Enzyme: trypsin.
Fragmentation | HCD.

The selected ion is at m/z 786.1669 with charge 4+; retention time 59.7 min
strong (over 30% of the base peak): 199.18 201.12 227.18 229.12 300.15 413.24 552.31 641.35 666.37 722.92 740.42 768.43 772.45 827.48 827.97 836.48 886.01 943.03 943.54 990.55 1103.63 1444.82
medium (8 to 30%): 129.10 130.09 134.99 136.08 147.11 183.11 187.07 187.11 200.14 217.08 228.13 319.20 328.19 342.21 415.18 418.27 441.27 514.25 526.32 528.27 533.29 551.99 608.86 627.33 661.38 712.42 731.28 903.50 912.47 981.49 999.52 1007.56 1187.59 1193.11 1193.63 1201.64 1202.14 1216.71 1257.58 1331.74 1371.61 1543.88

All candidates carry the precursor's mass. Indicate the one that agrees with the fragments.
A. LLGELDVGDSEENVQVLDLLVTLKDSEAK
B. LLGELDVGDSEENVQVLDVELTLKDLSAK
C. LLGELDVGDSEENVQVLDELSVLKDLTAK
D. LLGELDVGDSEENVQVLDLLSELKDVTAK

Answer: D, LLGELDVGDSEENVQVLDLLSELKDVTAK. Matched b and y ions: 25 for A, 25 for B, 23 for C and 29 for D.

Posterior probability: 99%
Annotated peaks: 129.10 [y1-18]; 130.09 [y1-17]; 147.11 [y1]; 187.07 [internal-GE]; 199.18 [a2]; 200.14 [y2-18]; 201.12 [y2-17]; 217.08 [internal-SE]; 227.18 [b2]; 228.13 [internal-VQ]; 229.12 [internal-LD]; 300.15 [internal-LGE]; 319.20 [y3]; 328.19 [internal-LDV]; 413.24 [b4]; 415.18 [internal-GELD]; 418.27 [y4]; 441.27 [internal-VLDL]; 526.32 [b5]; 533.29 [y5]; 552.31 [y10^2]; 608.86 [y11^2]; 641.35 [b6]; 661.38 [y6]; 666.37 [y12^2]; 712.42 [a7]; 722.92 [y13^2]; 740.42 [b7]; 772.45 [y14^2]; 827.48 [y15-18^2]; 827.97 [y15-17^2]; 836.48 [y15^2]; 886.01 [y16^2]; 903.50 [y8]; 912.47 [b9]; 943.03 [y17^2]; 981.49 [b10-18]; 990.55 [y9]; 1007.56 [y18^2]; 1103.63 [y10]; 1193.11 [y22-17^2]; 1216.71 [y11]; 1257.58 [b12]; 1331.74 [y12]; 1371.61 [b13]; 1444.82 [y13]; 1543.88 [y14]